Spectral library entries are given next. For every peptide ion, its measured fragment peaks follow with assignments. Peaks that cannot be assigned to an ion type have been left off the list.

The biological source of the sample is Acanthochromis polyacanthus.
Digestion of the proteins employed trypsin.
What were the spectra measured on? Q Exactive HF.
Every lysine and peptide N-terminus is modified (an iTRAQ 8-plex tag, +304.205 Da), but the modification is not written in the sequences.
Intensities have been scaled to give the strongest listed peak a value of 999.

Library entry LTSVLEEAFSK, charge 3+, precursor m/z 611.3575
102.0553 [558] = imm. E
305.2106 [357] = whole tag
372.1760 [62] = LEE internal
390.2984 [54] = a(1)
418.2942 [640] = b(1)
451.3161 [919] = y(1)
519.3416 [132] = b(2)
538.3477 [999] = y(2)
588.3618 [308] = b(3)-H2O
606.3723 [437] = b(3)
677.4435 [135] = a(4)
685.4167 [374] = y(3)
687.4310 [308] = b(4)-H2O
705.4421 [619] = b(4)
756.4550 [160] = y(4)
818.5247 [439] = b(5)
885.4943 [46] = y(5)
947.5687 [323] = b(6)
1076.6128 [192] = b(7)
1147.6558 [103] = b(8)
Confidence: 99%

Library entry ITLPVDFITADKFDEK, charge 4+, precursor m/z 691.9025
169.1336 [295] = PV-CO internal
173.0927 [57] = TA internal
197.1283 [153] = PV internal
215.1394 [53] = TL internal
235.1072 [109] = DF-CO internal
263.1024 [65] = DF internal
305.2102 [363] = whole tag
312.1552 [709] = PVD internal
390.3006 [70] = a(1)
418.2945 [578] = b(1)
451.3166 [483] = y(1)
459.2239 [123] = PVDF internal
501.3324 [395] = b(2)-H2O
519.3420 [404] = b(2)
562.3475 [92] = y(2)-H2O
580.3608 [258] = y(2)
604.4290 [85] = a(3)
614.4186 [282] = b(3)-H2O
632.4272 [999] = b(3)
637.8799 [66] = y(5)²⁺
695.3908 [237] = y(3)
720.4127 [57] = TADK internal
730.9129 [48] = y(7)²⁺
781.4286 [145] = y(8)²⁺
828.5624 [93] = b(5)
842.4518 [141] = y(4)
943.5789 [575] = b(6)
1090.6470 [240] = b(7)
Confidence: 99%

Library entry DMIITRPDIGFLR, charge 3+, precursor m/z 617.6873
104.0530 [85] = imm. M
112.0872 [201] = imm. R-NH3
158.0924 [172] = y(1)-NH3
175.1190 [999] = y(1)
271.1739 [52] = y(2)-NH3
305.2102 [265] = whole tag
420.2369 [538] = b(1)
551.2766 [295] = b(2)
605.3752 [602] = y(5)
623.8395 [53] = b(8)²⁺
636.3598 [38] = a(3)
664.3623 [232] = b(3)
708.8892 [39] = b(10)²⁺
716.4087 [89] = y(12)²⁺
720.3922 [44] = y(6)
817.4526 [377] = y(7)
1057.5679 [43] = y(9)-NH3
Confidence: 99%

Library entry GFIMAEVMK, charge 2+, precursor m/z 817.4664
104.0531 [176] = imm. M
305.2100 [549] = whole tag
362.2317 [662] = b(1)
451.3163 [999] = y(1)
481.3064 [497] = a(2)
509.3002 [938] = b(2)
582.3582 [350] = y(2)
594.3884 [157] = a(3)
622.3850 [735] = b(3)
681.4296 [153] = y(3)
753.4239 [501] = b(4)
810.4780 [140] = y(4)
824.4620 [341] = b(5)
881.5078 [227] = y(5)
953.5040 [687] = b(6)
1012.5427 [243] = y(6)
1052.5758 [367] = b(7)
1183.6021 [184] = b(8)
Confidence: 99%